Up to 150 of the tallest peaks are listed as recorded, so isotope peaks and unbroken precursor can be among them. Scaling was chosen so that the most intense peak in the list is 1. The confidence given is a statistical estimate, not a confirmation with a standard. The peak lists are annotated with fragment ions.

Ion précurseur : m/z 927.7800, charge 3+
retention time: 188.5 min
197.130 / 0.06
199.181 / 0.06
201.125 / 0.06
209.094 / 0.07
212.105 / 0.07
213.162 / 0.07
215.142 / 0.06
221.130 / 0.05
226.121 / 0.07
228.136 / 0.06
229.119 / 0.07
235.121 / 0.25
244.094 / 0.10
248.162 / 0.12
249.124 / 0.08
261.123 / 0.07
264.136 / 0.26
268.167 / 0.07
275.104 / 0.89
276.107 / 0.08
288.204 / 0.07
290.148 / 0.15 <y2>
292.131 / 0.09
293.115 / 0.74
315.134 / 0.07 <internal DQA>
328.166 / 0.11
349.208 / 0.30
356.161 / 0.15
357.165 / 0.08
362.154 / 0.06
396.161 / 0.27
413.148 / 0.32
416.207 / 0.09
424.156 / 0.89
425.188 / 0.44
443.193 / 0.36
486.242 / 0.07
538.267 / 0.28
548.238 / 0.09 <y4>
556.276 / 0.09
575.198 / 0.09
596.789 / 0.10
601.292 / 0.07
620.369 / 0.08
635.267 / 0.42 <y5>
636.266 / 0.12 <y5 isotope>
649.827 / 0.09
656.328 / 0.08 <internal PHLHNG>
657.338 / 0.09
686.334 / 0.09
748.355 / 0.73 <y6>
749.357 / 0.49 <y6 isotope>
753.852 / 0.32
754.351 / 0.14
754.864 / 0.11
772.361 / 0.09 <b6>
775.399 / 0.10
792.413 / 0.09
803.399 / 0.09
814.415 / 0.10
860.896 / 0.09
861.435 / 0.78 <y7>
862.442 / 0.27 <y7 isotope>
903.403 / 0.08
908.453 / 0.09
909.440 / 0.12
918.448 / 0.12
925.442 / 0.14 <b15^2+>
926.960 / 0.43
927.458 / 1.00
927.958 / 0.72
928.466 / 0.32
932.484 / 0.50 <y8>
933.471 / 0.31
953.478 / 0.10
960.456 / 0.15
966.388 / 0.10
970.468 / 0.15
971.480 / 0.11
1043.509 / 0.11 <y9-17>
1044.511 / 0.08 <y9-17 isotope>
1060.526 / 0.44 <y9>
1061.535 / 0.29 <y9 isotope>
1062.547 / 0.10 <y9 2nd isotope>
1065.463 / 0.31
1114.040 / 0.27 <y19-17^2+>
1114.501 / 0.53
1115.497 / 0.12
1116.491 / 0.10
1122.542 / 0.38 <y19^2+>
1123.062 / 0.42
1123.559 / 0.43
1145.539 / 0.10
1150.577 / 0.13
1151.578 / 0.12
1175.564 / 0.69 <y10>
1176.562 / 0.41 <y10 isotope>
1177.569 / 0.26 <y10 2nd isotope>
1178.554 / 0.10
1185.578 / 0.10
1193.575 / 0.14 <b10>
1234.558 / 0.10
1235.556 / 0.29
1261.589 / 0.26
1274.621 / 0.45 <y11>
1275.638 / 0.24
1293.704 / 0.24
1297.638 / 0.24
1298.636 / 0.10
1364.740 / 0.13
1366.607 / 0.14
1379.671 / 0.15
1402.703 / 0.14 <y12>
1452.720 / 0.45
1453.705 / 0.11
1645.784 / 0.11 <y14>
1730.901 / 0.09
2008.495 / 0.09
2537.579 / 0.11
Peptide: [Carbamyl]-SYMLPHLHNGWQVDQAILSEEDR
Posterior probability: 99%
Alternatives: none
Mods: carbamylation on the N-terminus
Explained intensity: 31%
Bonds covered: 14 of 22
Precursor neutral mass: 2780.318 Da
Residues the ladder does not order: S1-L4, P5-H6, L7-N9, D22-R23

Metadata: The sample under study is from Homo sapiens. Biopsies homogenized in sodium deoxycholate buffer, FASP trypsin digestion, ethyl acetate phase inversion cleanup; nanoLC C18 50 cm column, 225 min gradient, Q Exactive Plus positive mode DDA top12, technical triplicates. Sample details: material: colon mucosa biopsy (sigmoid); clinical group: healthy control; method: nanoLC C18, Q Exactive Plus, positive DDA, label-free. Digestion protease: trypsin. The technique used to fragment the peptides was HCD.